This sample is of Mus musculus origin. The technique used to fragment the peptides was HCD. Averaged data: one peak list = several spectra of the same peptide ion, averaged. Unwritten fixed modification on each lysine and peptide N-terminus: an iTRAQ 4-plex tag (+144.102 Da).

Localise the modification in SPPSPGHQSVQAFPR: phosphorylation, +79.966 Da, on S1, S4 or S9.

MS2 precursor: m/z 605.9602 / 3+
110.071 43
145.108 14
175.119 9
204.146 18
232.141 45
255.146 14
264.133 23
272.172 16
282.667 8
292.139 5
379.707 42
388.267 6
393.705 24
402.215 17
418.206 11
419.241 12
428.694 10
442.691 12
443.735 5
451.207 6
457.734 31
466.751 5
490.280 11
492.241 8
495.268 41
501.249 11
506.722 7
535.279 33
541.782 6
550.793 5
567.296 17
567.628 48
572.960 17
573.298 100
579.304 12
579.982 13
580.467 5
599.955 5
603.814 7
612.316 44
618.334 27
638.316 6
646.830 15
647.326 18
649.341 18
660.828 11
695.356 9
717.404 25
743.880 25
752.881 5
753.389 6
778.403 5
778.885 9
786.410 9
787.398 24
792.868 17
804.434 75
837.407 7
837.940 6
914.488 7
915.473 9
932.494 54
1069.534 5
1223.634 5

Take b1 at 232.141 and y14²⁺ at 792.868: this evidence fits S4 and not S1. Putting the modification on S4 matches y9²⁺ at 535.279, y11²⁺ at 612.316 and y11 at 1223.634; putting it on S9 does not. It sits on S4: SPPS[Phospho]PGHQSVQAFPR.

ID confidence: very strong, 99%
Interpreted peaks:
| m/z | ion |
|---|---|
| 110.071 | imm(H) |
| 145.108 | whole tag |
| 175.119 | y1 |
| 204.146 | a1 |
| 232.141 | b1 |
| 255.146 | y2-NH3 |
| 272.172 | y2 |
| 292.139 | int(PGH) |
| 393.705 | b7-H3PO4²⁺ |
| 402.215 | y3-NH3 |
| 419.241 | y3 |
| 442.691 | b7²⁺ |
| 457.734 | b8-H3PO4²⁺ |
| 466.751 | y8²⁺ |
| 490.280 | y4 |
| 495.268 | b4-H3PO4 |
| 501.249 | b9-H3PO4²⁺ |
| 506.722 | b8²⁺ |
| 535.279 | y9²⁺ |
| 573.298 | precursor-H3PO4³⁺ |
| 599.955 | precursor-H2O³⁺ |
| 612.316 | y11²⁺ |
| 618.334 | y5 |
| 646.830 | y12-H3PO4²⁺ |
| 647.326 | y12-H3PO4²⁺+i |
| 649.341 | b6-H3PO4 |
| 695.356 | y13-H3PO4²⁺ |
| 717.404 | y6 |
| 743.880 | y14-H3PO4²⁺ |
| 792.868 | y14²⁺ |
| 804.434 | y7 |
| 915.473 | y8-NH3 |
| 932.494 | y8 |
| 1223.634 | y11 |